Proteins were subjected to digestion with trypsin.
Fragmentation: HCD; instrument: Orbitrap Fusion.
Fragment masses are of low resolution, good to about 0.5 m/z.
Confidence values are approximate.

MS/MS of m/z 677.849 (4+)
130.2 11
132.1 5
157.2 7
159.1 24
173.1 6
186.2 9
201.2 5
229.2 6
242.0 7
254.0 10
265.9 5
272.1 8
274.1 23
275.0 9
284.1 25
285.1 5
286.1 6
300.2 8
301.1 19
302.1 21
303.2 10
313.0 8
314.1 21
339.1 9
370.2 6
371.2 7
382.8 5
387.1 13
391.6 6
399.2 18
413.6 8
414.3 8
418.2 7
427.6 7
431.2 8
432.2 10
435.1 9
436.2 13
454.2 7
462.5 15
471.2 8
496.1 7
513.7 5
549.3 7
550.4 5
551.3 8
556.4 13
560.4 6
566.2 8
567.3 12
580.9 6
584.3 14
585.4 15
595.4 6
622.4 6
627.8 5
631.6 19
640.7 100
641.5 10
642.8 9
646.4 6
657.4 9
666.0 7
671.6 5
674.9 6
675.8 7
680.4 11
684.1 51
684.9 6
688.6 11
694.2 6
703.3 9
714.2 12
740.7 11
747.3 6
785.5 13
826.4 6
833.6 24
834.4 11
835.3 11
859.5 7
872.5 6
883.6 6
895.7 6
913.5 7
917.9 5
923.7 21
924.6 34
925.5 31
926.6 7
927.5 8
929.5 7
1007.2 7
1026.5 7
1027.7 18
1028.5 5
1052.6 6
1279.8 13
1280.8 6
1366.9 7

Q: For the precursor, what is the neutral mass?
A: 2707.367 Da = 4 × (m/z − 1.00728).

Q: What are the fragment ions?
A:
399.2 → y3+ +DHK
585.4 → y5+ +SV
714.2 → y6+ +E
785.5 → y7+ +A
913.5 → y8+ +Q
1279.8 → y12+
640.7 → y12++
1366.9 → y13+ +S
684.1 → y13++
740.7 → y14++ +L
833.6 → y15++ +W
186.2 → b2+ +AN
301.1 → b3+ +D
414.3 → b4+ +L
471.2 → b5+ +G
584.3 → b6+ +I
130.2 → y1-NH3+
454.2 → b5-NH3+
566.2 → b6-H2O+
680.4 → b7-NH3+
927.5 → b9-NH3+
284.1 → y2+ or b3-NH3+
556.4 → a6+ or y15+++
567.3 → b6-NH3+ or y5-H2O+
159.1 → imm W
1280.8 → y12+ iso1

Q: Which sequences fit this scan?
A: ANDLGIIC(cam)SVWLSPGVIQAESVDHK 0.99

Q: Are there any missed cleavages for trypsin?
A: Missed cleavages: none.